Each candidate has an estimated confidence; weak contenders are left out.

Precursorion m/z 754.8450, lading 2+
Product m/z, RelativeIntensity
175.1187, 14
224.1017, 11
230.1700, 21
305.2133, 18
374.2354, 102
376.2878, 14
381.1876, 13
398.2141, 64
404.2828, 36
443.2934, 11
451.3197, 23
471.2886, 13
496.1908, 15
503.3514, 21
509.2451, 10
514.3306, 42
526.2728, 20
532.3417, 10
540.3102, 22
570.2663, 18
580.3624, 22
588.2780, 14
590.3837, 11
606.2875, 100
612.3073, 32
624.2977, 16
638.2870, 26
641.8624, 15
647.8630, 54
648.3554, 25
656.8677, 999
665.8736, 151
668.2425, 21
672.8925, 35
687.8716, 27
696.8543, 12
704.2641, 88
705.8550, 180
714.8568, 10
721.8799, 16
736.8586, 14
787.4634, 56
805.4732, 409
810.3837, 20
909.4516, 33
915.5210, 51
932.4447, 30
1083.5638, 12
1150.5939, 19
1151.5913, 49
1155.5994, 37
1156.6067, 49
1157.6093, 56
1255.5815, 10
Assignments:
  175.1187 y1
  496.1908 y4
  404.2828 b1
  503.3514 b2
  590.3837 b3
  398.2141 y4-H3PO4
  526.2728 y5-H3PO4
  787.4634 b5-H3PO4
  915.5210 b6-H3PO4
  376.2878 a1
  705.8550 p-H3PO4(2+)
  305.2133 whole tag
Assignment: [TMTpro]-VVSQS[Phospho]QPGS[Phospho]R - 95%
Modifications: a TMTpro tag on the N-terminus, phosphorylation on S5 and phosphorylation on S9
Theoretical neutral mass: 1507.6758 Da
Mass error: -0.2 ppm
Explained intensity: 16%
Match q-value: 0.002
From protein: Isoform 4 of CLIP-associating protein 1 (CLASP1, Q7Z460-4)
Protein's organism: Homo sapiens

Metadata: Source organism: Homo sapiens. SDS lysis, reduction/alkylation, methanol/chloroform precipitation, Lys-C/trypsin digestion, Fe-NTA phosphopeptide enrichment, TMTpro 18plex labelling, high-pH reversed-phase fractionation into 24 fractions, LC-MS/MS on Orbitrap Ascend. Sample conditions: run type: fraction series; extract: Fe-NTA phosphopeptide enrichment; fraction: 9. The protein sample was treated with trypsin for digestion. Which instrument and fragmentation? Orbitrap Ascend and HCD.